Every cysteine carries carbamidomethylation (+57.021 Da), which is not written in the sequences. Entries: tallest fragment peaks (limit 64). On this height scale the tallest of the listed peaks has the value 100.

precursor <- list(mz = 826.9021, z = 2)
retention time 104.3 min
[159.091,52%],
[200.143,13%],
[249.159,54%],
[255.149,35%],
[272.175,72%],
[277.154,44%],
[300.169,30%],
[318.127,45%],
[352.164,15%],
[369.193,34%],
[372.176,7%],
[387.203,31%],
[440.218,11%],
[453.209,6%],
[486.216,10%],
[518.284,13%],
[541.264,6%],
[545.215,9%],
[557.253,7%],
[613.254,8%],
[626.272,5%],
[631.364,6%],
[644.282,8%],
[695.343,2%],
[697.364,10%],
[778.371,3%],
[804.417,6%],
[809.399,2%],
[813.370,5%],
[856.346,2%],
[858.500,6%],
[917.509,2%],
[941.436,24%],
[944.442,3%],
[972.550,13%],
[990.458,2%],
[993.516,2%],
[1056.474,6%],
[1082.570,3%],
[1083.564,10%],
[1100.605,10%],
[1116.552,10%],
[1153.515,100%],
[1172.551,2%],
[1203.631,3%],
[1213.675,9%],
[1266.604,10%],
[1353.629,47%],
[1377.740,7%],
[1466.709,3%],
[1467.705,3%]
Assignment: WLSLPDDERPYVY, 99%
Formula: C78H109N17O23; Precursor error: +0.9 ppm; Intensity explained: 53%; Precursor neutral mass: 1651.790 Da
Interpreted peaks: 1153.515 y(9)+ | 272.175 a(2)+ | 159.091 imm(W) | 1353.629 y(11)+ | 369.193 b(3)-H2O+ | 387.203 b(3)+ | 300.169 b(2)+ | 941.436 y(7)+ | 697.364 y(5)+ | 1266.604 y(10)+ | 613.254 PDDER internal | 1056.474 y(8)+ | 541.264 y(4)+ | 1467.705 y(12)+ M+1 | 1466.709 y(12)+

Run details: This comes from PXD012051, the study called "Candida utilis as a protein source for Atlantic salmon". The sample was prepared from Salmo salar. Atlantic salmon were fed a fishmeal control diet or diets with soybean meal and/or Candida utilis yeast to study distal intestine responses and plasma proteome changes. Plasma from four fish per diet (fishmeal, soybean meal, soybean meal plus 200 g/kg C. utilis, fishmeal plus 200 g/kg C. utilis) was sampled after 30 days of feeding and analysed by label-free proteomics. Protease: trypsin. Instrument: Q Exactive.